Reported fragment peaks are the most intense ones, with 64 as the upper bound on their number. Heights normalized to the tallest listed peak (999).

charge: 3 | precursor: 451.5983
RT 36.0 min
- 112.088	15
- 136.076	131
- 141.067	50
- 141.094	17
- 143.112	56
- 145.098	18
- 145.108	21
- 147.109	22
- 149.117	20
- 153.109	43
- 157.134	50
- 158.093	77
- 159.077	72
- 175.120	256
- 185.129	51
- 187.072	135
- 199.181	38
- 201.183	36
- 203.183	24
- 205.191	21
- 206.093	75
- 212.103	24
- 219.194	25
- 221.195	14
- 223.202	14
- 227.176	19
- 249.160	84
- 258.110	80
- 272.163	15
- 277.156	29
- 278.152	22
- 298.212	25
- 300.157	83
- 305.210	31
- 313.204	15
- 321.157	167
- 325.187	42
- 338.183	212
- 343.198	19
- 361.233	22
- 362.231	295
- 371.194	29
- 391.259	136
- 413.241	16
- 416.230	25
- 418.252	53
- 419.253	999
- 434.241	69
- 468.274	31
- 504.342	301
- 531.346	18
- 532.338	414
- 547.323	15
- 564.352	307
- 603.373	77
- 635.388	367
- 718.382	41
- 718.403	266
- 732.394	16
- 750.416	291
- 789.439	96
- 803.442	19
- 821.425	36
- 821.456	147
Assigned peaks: 175.12: y1; 338.18: y2; 564.35: y4; 635.39: y5; 750.42: y6; 821.46: y7; 362.23: b1; 419.25: b2; 532.34: b3; 603.37: b4; 718.40: b5; 789.44: b6; 158.09: y1-NH3; 321.16: y2-NH3; 434.24: y3-NH3; 547.32: y4-NH3; 732.39: y6-H2O; 803.44: y7-H2O; 391.26: a2; 504.34: a3; 157.13: int IA-CO; 159.08: int AD-CO; 185.13: int IA; 187.07: int AD; 199.18: int LL-CO; 227.18: int LL; 249.16: int LY-CO; 258.11: int ADA; 277.16: int LY; 298.21: int ALL; 300.16: int IAD; 371.19: int IADA; 413.24: int DALL; 112.09: immonium R-NH3; 136.08: immonium Y; 305.21: intact tag
Top candidate: [+304.2054]-GGIADALLYR - 0.99
Mods: an iTRAQ 8-plex tag on the N-terminus | Elemental formula: C54[13C]7H101N16[15N]O17 | Error: -2.6 ppm | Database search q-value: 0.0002

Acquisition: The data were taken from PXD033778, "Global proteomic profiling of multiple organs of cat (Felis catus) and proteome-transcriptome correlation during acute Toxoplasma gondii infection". Sample from Felis catus. Experimental condition: time: 7 days post-infection. The proteins had been digested by trypsin. Note that the instrument was TripleTOF 5600.